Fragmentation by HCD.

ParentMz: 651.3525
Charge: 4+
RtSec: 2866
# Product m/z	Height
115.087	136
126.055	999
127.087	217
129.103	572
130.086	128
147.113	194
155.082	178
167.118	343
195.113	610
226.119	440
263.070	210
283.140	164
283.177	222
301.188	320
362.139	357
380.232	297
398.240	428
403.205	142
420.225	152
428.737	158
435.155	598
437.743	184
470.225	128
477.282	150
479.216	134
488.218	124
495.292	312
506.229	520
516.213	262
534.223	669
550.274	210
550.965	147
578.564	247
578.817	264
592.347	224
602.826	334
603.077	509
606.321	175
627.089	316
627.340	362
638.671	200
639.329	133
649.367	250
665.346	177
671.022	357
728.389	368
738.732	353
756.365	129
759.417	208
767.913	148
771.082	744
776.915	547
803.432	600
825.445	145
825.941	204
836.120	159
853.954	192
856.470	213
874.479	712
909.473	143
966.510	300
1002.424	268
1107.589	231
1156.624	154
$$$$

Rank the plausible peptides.
PPPPPGKPQGPPPQGGNKPQGPPPPGK
Confidence: 0.99

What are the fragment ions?
147.113 is y1, 301.188 is y3, 398.240 is y4, 495.292 is y5, 592.347 is y6, 649.367 is y7, 874.479 is y9, 437.743 is y9^2+, 728.389 is y15^2+, 776.915 is y16^2+, 825.445 is y17^2+, 853.954 is y18^2+, 966.510 is y20^2+, 1107.589 is y23^2+, 738.732 is y23^3+, 771.082 is y24^3+, 578.564 is y24^4+, 803.432 is y25^3+, 602.826 is y25^4+, 627.089 is y26^4+, 195.113 is b2, 671.022 is b21^3+, 129.103 is y1-H2O, 130.086 is y1-NH3, 283.177 is y3-H2O, 380.232 is y4-H2O, 909.473 is y19-NH3^2+, 167.118 is a2, 127.087 is internal-PG-CO, 155.082 is internal-PG, 226.119 is internal-PQ, 283.140 is internal-PQG, 420.225 is internal-PPPQ, 477.282 is internal-PPPGK, 578.817 is y24^4+ M+1, 603.077 is y25^4+ M+1, 627.340 is y26^4+ M+1, 825.941 is y17^2+ M+1